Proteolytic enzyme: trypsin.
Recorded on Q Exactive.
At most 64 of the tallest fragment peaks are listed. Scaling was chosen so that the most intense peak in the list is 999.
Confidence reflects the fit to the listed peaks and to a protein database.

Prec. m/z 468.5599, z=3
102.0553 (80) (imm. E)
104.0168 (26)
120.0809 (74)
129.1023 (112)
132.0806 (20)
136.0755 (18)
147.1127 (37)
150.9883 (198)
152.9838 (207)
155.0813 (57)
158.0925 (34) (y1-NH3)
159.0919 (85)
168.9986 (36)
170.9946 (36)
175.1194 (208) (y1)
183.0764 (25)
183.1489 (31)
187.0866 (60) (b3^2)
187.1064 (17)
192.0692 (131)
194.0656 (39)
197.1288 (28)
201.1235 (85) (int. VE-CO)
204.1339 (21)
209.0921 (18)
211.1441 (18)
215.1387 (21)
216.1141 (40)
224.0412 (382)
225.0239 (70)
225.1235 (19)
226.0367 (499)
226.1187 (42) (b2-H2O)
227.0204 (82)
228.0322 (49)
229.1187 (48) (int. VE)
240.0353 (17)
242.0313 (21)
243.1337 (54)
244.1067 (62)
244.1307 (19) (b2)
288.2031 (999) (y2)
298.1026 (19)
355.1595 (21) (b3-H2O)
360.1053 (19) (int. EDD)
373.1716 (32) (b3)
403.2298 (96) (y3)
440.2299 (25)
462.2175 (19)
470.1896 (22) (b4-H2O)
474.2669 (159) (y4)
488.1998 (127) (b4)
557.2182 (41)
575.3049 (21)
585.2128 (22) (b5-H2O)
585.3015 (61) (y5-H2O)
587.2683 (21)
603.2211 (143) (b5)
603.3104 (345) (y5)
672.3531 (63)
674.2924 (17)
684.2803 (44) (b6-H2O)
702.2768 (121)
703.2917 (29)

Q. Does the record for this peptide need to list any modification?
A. No, none.

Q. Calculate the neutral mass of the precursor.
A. 1402.658 Da, which is the difference m/z − 1.00728 multiplied by 3.

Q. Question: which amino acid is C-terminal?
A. The residue is arginine (R).

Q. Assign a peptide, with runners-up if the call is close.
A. DKEDDVVEADIR [confident, 99%]

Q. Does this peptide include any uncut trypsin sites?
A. 1, after K2.